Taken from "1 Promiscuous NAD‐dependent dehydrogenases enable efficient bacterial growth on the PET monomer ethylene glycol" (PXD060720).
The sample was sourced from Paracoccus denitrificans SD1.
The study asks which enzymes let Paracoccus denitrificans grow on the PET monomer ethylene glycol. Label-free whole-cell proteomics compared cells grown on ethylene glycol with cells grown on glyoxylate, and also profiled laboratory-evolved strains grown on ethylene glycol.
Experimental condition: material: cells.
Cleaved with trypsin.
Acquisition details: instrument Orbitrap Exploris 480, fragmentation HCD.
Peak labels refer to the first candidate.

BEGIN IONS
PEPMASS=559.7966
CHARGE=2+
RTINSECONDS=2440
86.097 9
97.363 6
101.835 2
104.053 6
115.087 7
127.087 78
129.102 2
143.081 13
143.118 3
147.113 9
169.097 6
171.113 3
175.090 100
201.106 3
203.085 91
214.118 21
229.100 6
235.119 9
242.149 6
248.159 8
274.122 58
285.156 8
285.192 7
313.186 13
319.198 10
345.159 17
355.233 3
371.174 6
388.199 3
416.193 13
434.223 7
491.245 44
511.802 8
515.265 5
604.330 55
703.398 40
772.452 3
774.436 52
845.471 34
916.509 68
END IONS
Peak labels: 147.113 [y1 +K], 248.159 [y2 +T], 319.198 [y3 +A], 434.223 [y4 +D], 491.245 [y5 +G], 604.330 [y6 +L], 703.398 [y7 +V], 774.436 [y8 +A], 845.471 [y9 +A], 916.509 [y10 +A], 203.085 [b2 +AM], 274.122 [b3 +A], 345.159 [b4 +A], 416.193 [b5 +A], 515.265 [b6 +V], 129.102 [y1-H2O], 175.090 [a2], 388.199 [a5], 115.087 [internal AA-CO], 143.081 [internal AA], 143.118 [internal AV-CO], 171.113 [internal AV], 214.118 [internal AAA], 242.149 [internal AAV], 313.186 [internal AAAV], 355.233 [internal AAVL], 86.097 [L/I immonium], 104.053 [M immonium]
Peptide: AMAAAVLGDATK
Estimated probability: 0.99
PTMs: none
Mass error: -1.3 ppm
Bond coverage: 10 of 11
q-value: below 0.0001
Protein: L-aspartate-binding protein / L-glutamate-binding protein / L-glutamine-binding protein / L-asparagine-binding protein (Pden_0793, A1B061)
Observed mass: 1117.579 Da
Order not fixed by the main ion series: A1-M2